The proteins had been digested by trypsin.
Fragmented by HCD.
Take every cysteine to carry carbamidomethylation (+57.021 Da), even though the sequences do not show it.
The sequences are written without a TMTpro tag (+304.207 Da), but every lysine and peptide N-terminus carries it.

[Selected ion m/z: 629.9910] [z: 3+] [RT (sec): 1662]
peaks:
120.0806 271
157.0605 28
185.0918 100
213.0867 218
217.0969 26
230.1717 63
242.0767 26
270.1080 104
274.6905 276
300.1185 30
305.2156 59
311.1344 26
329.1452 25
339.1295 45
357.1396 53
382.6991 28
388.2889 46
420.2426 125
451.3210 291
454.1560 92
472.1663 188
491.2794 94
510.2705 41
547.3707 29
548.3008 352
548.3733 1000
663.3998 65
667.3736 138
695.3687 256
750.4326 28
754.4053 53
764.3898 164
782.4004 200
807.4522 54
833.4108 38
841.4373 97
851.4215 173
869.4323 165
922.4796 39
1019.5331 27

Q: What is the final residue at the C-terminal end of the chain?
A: Lysine, symbol K.

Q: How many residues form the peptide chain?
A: 13 residues long.

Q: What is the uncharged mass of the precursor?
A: The expression (m/z − 1.00728) × 3 evaluates to 1886.951 Da.

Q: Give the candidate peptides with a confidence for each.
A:
1. DAGFSSPDGSDPK: 0.99

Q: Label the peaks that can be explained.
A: 120.0806 -> imm. F, 185.0918 -> int(SP), 213.0867 -> int(PD), 270.1080 -> int(PDG), 274.6905 -> y2++, 300.1185 -> int(SPD), 305.2156 -> intact tag, 357.1396 -> int(SPDG), 420.2426 -> b1+, 451.3210 -> y1+, 472.1663 -> int(PDGSD), 491.2794 -> b2+, 510.2705 -> y7++, 548.3008 -> b3+, 548.3733 -> y2+, 663.3998 -> y3+, 667.3736 -> a4+, 695.3687 -> b4+, 750.4326 -> y4+, 754.4053 -> a5+, 764.3898 -> b5-H2O+, 782.4004 -> b5+, 807.4522 -> y5+, 841.4373 -> a6+, 851.4215 -> b6-H2O+, 869.4323 -> b6+, 922.4796 -> y6+, 1019.5331 -> y7+

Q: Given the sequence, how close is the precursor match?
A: Calculation gives m/z 629.9908, hence an error of +0.2 ppm.

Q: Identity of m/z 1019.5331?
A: The ion at m/z 1019.5331 is y7+, corresponding to the last 7 residues (PDGSDPK), charge 1+.

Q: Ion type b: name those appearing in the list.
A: b1, b2, b3, b4, b5 and b6.